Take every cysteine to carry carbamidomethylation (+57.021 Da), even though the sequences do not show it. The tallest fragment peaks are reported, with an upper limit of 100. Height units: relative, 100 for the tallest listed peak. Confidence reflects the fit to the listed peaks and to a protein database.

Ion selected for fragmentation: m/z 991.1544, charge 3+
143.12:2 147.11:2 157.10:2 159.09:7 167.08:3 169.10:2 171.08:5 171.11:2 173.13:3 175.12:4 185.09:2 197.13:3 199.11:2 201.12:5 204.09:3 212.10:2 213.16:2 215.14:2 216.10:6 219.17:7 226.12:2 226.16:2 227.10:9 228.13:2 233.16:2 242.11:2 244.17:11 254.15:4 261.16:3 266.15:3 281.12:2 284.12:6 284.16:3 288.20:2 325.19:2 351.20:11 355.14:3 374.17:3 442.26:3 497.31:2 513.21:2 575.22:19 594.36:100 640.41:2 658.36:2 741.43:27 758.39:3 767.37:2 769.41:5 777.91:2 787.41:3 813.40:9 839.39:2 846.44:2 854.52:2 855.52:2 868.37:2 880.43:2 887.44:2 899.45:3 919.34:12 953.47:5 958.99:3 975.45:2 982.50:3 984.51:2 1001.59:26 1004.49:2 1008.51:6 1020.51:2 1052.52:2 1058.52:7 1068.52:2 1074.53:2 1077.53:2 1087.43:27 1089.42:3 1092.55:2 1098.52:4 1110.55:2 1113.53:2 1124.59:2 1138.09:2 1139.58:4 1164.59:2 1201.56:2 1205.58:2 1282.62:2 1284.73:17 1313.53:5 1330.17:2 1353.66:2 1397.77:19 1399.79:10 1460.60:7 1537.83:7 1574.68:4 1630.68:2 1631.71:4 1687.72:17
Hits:
#1 YGPPCPSCPAPEFLGGPSVFLFPPK(fo)PK (fairly confident, 90%)
Modified residues: formylation on K25
Chemical formula: C141H203N31O36S2
Monoisotopic mass: 2970.4448 Da
Mass error: -1.2 ppm
Share of listed intensity explained: 61%
Bonds covered: 13 of 26
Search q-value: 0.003
From protein: Immunoglobulin heavy constant gamma 4 (IGHG4, P01861)
Protein's organism: Homo sapiens
What each peak is: y1 +K at 147.11; y2 +P at 244.17; y4 +PK(fo) at 497.31; y5 +P at 594.36; y6 +F at 741.43; y8 +FL at 1001.59; y11 +PSV at 1284.73; b5 at 575.22; b8 +PSC at 919.34; b10 +PA at 1087.43; b12 +PE at 1313.53; b13 +F at 1460.60; b15 +LG at 1630.68; b16 +G at 1687.72; y2-18 at 226.16; int LG-28 at 143.12; int PS-28 at 157.10; int PS-18 at 167.08; int PA at 169.10; int LG at 171.11; int PS at 185.09; int PE-28 at 199.11; int GGP at 212.10; int PE at 227.10; int LGG at 228.13; int FL-28 at 233.16; int GPS at 242.11; int PK(fo) at 254.15; int FL at 261.16; int PAP at 266.15; int PSV at 284.16; int LGGP at 325.19; int PPK(fo) at 351.20; int PPC at 355.14; int PEF at 374.17; int PSCPA at 513.21

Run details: The sample under study is from Homo sapiens. The sample: material: kidney glomeruli (laser-microdissected, FFPE biopsy); clinical group: membranous nephropathy. Proteolytic enzyme: trypsin. Acquisition instrument: Q Exactive.